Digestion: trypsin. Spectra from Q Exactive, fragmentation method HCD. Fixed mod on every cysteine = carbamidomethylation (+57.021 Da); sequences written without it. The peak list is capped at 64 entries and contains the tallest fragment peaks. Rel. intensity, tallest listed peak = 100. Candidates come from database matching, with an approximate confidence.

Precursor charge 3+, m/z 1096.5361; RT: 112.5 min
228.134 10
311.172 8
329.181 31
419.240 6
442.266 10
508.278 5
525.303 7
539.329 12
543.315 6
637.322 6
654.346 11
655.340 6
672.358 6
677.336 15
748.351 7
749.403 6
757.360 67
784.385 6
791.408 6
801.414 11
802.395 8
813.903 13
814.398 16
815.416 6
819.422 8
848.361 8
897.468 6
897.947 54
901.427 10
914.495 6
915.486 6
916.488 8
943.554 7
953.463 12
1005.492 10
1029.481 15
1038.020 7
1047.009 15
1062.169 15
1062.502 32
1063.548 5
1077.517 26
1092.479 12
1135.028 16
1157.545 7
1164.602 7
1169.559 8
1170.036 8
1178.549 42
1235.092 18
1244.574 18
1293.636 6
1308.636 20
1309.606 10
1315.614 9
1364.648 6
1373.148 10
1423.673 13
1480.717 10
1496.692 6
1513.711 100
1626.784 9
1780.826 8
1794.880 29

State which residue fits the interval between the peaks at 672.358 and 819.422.
That is a gap of 147.064, so it matches phenylalanine (F) (residue mass 147.068).

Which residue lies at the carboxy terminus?
Arginine [R].

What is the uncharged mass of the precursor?
It comes to 3286.586 Da, via (m/z − 1.00728) × 3.

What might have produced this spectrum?
TLNLTEFLSDGSSQPALPTASQGASHGNSPFR, probability 99%

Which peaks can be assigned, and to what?
* 1513.711 = y15
* 757.360 = y15 2+
* 897.947 = y18 2+
* 1178.549 = y24 2+
* 329.181 = b3
* 1794.880 = y18
* 1077.517 = y22 2+
* 1308.636 = y26 2+
* 1235.092 = y25 2+
* 1244.574 = y12
* 814.398 = y7
* 1135.028 = y23 2+
* 1029.481 = y10
* 677.336 = y6
* 813.903 = y16 2+
* 1423.673 = y28 2+
* 953.463 = y19-NH3 2+
* 654.346 = b6-H2O
* 801.414 = b7-H2O
* 901.427 = y8
* 442.266 = b4
* 228.134 = LN internal
* 1373.148 = y27 2+
* 1005.492 = y20 2+
* 1626.784 = y16
* 1315.614 = y13
* 802.395 = b7-NH3
* 311.172 = b3-H2O
* 1170.036 = y24-NH3 2+
* 819.422 = b7
* 1157.545 = y11
* 748.351 = y15-H2O 2+
* 525.303 = b5-H2O
* 914.495 = b8-H2O
* 419.240 = y3
* 1496.692 = y15-NH3
* 915.486 = b8-NH3
* 543.315 = b5
* 672.358 = b6

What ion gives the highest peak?
Peak m/z 1513.711 -> y15: the last 15 residues (PTASQGASHGNSPFR), charge 1+.

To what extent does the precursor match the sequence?
Theory gives m/z 1096.5358; the error is then +0.3 ppm.

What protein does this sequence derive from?
RRM domain-containing protein (NEMVEDRAFT_v1g238031, A7RG78), residues 15 to 46.

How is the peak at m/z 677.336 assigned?
The m/z 677.336 peak is y6, meaning the last 6 residues (GNSPFR), charge 1+.